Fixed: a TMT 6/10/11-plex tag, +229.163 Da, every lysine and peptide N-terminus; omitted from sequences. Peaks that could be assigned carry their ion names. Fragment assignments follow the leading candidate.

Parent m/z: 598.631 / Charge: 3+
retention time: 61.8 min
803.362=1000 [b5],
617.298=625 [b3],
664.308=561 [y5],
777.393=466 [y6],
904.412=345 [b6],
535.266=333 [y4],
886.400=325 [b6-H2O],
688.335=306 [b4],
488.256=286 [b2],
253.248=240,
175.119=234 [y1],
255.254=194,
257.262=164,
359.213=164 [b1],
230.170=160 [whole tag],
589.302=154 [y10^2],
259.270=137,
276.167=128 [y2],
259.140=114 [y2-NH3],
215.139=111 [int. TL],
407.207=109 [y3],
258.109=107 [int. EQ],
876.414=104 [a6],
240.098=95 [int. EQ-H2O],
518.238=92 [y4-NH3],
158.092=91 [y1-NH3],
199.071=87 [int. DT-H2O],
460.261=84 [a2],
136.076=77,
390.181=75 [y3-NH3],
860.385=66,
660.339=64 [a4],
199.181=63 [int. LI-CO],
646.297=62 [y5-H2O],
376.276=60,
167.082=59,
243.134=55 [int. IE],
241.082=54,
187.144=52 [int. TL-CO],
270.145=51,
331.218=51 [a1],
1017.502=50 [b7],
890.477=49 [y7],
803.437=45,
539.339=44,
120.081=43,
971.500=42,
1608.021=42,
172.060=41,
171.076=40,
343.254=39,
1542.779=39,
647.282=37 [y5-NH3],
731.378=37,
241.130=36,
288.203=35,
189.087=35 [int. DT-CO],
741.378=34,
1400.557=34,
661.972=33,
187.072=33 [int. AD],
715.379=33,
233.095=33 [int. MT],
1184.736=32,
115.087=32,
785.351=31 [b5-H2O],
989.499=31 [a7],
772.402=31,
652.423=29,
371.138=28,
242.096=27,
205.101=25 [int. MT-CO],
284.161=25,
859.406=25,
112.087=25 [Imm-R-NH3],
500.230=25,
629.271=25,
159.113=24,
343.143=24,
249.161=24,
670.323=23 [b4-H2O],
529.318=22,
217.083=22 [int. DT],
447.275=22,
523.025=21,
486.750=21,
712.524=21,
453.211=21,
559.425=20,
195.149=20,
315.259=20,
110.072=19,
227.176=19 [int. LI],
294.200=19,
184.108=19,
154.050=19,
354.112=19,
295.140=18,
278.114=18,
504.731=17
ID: EEEADTLIEQMTR, probability 99%
Modified residues: only the fixed ones; Formula: C71[13C]4H125N18[15N]O29S; Bonds covered: 12 of 12; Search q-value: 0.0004; Protein: 26S proteasome non-ATPase regulatory subunit 1 homolog (KIW84_070205, A0A9D4ZTB4); Protein positions: 575-587; Protein's organism: Pisum sativum; Observed mass: 1792.871 Da

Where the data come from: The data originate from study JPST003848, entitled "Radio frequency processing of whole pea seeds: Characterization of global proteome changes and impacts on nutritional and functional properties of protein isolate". The sample comes from Lathyrus oleraceus subsp. oleraceus. Recorded for this sample: material: seed protein isolate. Proteolytic enzyme: trypsin. Spectra from Q Exactive.